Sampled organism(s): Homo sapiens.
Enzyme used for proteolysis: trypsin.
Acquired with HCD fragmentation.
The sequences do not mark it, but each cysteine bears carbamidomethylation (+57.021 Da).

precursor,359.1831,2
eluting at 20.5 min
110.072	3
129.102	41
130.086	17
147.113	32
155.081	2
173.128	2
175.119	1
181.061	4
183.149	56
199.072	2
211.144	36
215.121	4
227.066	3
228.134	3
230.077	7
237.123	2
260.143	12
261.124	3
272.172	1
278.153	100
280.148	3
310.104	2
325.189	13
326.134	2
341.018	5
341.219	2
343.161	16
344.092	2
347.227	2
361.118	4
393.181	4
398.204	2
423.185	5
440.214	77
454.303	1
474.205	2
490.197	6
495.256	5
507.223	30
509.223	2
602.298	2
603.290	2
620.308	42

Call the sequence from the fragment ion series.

The precursor's neutral mass is 716.352 Da, given m/z 359.1831 and charge 2+.

The y ladder begins at 19.018 (water plus a proton) and is read from the C-terminus:
y1 147.113: +128.095 = K
y2 278.153: +131.040 = M
y3 393.181: +115.028 = D
y4 507.223: +114.042 = N
y5 620.308: +113.085 = L/I
From the last y ion to the whole peptide (MH+): 97.05 = P

Stepping through the b ions from the N-terminus, beginning from a proton (1.007):
b2 211.144: +210.137 = a mass that would fit L/I + P
b3 325.189: +114.045 = N
b4 440.214: +115.025 = D
What remains between the final b ion and the whole peptide (MH+, less water)? 259.13 = a mass that would fit K + M

Sequence matched: PLNDMK (theoretical mass 716.353 Da). The ladders do not distinguish L from I.

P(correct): 0.99
Fragment assignments: y(1)-H2O+ = 129.102, y(1)-NH3+ = 130.086, y(1)+ = 147.113, a(2)+ = 183.149, b(2)+ = 211.144, int(LN) = 228.134, int(ND) = 230.077, y(2)-H2O+ = 260.143, y(2)-NH3+ = 261.124, y(2)+ = 278.153, b(3)+ = 325.189, int(LND) = 343.161, int(NDM) = 361.118, y(3)+ = 393.181, b(4)-NH3+ = 423.185, b(4)+ = 440.214, int(LNDM) = 474.205, y(4)-NH3+ = 490.197, y(4)+ = 507.223, y(5)-H2O+ = 602.298, y(5)+ = 620.308